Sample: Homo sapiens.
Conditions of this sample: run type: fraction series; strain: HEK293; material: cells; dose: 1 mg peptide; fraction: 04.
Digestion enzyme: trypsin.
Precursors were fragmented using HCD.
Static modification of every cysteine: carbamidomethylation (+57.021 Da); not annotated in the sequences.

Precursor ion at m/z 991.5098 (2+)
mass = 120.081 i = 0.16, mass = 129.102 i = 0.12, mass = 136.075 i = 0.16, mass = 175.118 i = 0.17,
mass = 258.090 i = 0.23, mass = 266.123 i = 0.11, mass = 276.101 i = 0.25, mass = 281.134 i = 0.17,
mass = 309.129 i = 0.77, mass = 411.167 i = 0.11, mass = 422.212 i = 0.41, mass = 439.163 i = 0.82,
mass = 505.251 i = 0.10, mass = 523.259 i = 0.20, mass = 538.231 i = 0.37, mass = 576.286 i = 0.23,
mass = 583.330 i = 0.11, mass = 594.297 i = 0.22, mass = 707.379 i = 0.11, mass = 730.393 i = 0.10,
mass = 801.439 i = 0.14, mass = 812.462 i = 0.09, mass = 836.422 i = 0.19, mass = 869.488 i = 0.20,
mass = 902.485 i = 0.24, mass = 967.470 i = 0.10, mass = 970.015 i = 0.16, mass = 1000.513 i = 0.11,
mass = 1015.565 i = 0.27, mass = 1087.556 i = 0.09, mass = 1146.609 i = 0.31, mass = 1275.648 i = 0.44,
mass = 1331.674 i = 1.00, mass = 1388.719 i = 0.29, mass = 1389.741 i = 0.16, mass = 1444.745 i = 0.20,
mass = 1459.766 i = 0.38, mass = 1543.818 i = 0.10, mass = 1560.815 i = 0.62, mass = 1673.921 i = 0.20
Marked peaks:
* 175.12 = y1
* 583.33 = y5
* 730.39 = y6
* 801.44 = y7
* 902.49 = y8
* 1015.57 = y9
* 1146.61 = y10
* 1275.65 = y11
* 1388.72 = y12
* 1459.77 = y13
* 1560.82 = y14
* 309.13 = b3
* 422.21 = b4
* 523.26 = b5
* 594.30 = b6
* 707.38 = b7
* 836.42 = b8
* 967.47 = b9
* 505.25 = b5-H2O
* 576.29 = b6-H2O
* 281.13 = a3
* 120.08 = imm. F
Proposed sequence: [Carbamyl]-GAHLTALEMLTAFASHIR
Match probability: 0.99
Elemental formula: C87H140N26O25S | Precursor mass error: -7.7 ppm | Protein: Large ribosomal subunit protein mL53 (MRPL53, Q96EL3) | Taxon: Homo sapiens